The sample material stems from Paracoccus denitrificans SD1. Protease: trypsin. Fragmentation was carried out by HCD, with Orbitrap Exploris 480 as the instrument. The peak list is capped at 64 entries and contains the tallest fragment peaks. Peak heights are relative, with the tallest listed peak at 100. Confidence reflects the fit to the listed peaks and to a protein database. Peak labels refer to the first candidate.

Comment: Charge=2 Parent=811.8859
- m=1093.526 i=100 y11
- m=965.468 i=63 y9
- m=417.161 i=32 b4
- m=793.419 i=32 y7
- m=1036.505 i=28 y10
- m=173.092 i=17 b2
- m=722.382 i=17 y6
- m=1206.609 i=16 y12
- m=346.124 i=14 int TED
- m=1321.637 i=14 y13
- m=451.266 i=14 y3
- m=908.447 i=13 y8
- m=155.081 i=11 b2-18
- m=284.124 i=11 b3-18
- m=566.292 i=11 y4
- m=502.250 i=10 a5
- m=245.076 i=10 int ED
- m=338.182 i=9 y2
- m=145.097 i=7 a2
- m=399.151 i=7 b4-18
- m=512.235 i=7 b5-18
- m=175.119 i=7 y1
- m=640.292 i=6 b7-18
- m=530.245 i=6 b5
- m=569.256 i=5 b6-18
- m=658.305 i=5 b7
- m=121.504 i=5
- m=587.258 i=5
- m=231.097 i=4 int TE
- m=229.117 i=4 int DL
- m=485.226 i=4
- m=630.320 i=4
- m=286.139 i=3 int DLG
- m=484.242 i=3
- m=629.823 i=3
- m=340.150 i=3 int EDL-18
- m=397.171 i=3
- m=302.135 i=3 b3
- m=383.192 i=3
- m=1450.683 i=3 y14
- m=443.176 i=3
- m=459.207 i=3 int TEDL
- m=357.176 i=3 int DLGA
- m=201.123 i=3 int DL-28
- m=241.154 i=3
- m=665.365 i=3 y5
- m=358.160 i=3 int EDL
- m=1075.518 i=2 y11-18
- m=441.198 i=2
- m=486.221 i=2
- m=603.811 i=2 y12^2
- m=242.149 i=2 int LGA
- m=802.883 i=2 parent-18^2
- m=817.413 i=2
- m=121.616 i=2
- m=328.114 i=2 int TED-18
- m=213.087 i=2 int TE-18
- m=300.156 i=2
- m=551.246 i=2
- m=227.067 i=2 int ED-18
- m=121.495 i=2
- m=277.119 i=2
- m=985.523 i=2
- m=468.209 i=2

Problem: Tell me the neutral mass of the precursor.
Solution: Subtract 1.00728 from the m/z and multiply the result by 2: 1621.757 Da.

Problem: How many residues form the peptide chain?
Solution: 16 residues in total.

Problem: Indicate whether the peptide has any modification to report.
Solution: No, there is none to report.

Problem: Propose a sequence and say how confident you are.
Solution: ATEDLGAGDAGVDIYR - 99%